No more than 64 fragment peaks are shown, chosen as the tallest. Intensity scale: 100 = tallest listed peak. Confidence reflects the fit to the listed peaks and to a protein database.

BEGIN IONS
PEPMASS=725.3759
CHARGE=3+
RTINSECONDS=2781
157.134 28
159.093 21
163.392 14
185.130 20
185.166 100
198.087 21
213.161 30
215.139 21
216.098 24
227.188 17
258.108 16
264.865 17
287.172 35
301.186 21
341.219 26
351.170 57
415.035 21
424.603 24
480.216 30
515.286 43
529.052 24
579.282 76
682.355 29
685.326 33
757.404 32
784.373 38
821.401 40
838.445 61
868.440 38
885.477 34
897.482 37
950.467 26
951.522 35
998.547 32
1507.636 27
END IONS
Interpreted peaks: 351.17 y3+, 480.22 y4+, 579.28 y5+, 821.40 y7+, 213.16 b2+, 341.22 b3+, 784.37 b8+, 897.48 b9+, 287.17 y3-CH4SO+, 515.29 y5-CH4SO+, 998.55 y9-CH4SO+, 185.17 a2+
Best hit: VIQGDGVDINTLQEIVEGM(ox)K [0.90]
Mods: oxidation on M19 | Molecular formula: C92H156N24O34S | Error: +5.6 ppm | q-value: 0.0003 | From protein: Nicotinamide phosphoribosyltransferase (NAMPT, P43490) | Location: 350-369 | Species: Homo sapiens

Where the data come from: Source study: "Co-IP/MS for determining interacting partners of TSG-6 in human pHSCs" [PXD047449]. Species sampled: Homo sapiens. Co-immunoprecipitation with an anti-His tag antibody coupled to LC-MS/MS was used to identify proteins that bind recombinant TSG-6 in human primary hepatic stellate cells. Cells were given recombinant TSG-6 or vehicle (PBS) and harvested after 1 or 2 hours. The sample: material: primary hepatic stellate cells; treatment: vehicle (PBS); time: 2 h; extract: anti-His tag co-immunoprecipitation. Digestion enzyme: trypsin. Mass spectrometer Orbitrap Fusion, fragmentation HCD.